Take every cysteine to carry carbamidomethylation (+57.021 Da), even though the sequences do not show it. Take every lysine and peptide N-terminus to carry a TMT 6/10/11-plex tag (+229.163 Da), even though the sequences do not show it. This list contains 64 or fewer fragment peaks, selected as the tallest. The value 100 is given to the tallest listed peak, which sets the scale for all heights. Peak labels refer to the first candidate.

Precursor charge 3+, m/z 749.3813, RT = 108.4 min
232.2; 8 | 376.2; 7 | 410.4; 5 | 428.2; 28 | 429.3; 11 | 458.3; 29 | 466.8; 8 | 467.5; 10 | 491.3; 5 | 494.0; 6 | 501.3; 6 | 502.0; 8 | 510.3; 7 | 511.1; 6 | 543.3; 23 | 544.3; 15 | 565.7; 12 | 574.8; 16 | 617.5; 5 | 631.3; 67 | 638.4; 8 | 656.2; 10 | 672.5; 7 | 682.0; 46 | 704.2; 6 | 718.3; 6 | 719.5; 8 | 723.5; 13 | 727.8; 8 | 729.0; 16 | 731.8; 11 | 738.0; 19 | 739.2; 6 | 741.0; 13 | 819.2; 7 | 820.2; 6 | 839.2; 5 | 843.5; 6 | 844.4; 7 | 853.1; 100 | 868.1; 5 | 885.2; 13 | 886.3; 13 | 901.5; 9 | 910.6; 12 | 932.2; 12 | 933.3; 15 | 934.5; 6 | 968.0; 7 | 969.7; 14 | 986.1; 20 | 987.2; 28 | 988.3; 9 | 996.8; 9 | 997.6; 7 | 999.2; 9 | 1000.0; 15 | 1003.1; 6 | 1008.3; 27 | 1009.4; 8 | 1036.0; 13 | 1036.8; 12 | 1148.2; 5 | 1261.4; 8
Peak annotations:
| m/z | ion |
|---|---|
| 428.2 | y4 |
| 543.3 | y5 +D |
| 656.2 | y6 +I |
| 885.2 | y8 +NN(deam) |
| 986.1 | y9 +T |
| 718.3 | b5 |
| 819.2 | b6 +T |
| 932.2 | b7 +L |
| 631.3 | b10²⁺ +SQI |
| 738.0 | b12²⁺ +TN |
| 1008.3 | b17²⁺ |
| 868.1 | y8-NH3 |
| 429.3 | y4+i |
Leading candidate: ACADATLSQITNN(deam)IDPVGR (prob. 0.25); else ACADATLSQITN(deam)NIDPVGR (prob. 0.10); else ACADATLSQ(deam)ITNNIDPVGR (prob. 0.05); else another sequence or form (prob. 0.60)
Neutral mass: 2245.122 Da

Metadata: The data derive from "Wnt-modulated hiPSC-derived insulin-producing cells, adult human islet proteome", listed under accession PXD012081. Material from Homo sapiens was analysed. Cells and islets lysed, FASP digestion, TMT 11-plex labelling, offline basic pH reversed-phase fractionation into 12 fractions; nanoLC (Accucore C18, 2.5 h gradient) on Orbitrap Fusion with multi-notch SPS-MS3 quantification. The sample: run type: fraction series; material: hiPSC-derived pancreatic endocrine cells and adult pancreatic islets (mixed in TMT pool); extract: basic pH reversed-phase peptide fraction. Proteins were subjected to digestion with trypsin. The spectra come from Orbitrap Fusion, and fragmentation was by CID. The fragment scans are low resolution (about ±0.5 m/z).